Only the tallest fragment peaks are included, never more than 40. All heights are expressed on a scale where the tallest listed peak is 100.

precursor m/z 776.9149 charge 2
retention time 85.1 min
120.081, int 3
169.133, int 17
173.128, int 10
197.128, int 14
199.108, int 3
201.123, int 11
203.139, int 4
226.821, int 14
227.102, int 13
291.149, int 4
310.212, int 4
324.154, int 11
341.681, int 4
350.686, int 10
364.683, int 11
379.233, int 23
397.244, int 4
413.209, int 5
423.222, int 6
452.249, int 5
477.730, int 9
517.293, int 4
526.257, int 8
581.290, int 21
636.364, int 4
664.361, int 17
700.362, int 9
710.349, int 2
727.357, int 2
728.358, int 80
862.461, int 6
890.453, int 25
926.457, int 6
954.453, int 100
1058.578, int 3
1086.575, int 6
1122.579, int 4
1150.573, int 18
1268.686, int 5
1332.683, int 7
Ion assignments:
- 203.14: y2
- 452.25: b1
- 581.29: b2
- 728.36: b3
- 954.45: b5
- 1150.57: b7
- 517.29: b2-CH4SO
- 664.36: b3-CH4SO
- 710.35: b3-H2O
- 890.45: b5-CH4SO
- 1086.58: b7-CH4SO
- 1332.68: b9-H2O
- 700.36: a3
- 926.46: a5
- 1122.58: a7
- 169.13: int(PV-CO)
- 173.13: int(IS-CO)
- 197.13: int(PV)
- 199.11: int(PE-CO)
- 201.12: int(IS)
- 227.10: int(PE)
- 310.21: int(PVI)
- 324.15: int(PEP)
- 397.24: int(PVIS)
- 423.22: int(PEPV)
- 120.08: immonium F
Likeliest peptide: [+304.2071]-M[+15.9949]EFPEPVISIA - 0.99
Mods: a TMTpro tag on the N-terminus and oxidation on M1 | Chemical formula: C65[13C]7H114N12[15N]2O21S | Monoisotopic mass: 1551.8179 Da | Matched intensity: 79% | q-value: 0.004 | Neutral mass: 1551.815 Da | Order taken from the database: P4-E5, P6-V7, I8-S9, I10-A11

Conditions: Digestion of the proteins employed trypsin. Which instrument? Orbitrap Fusion Lumos.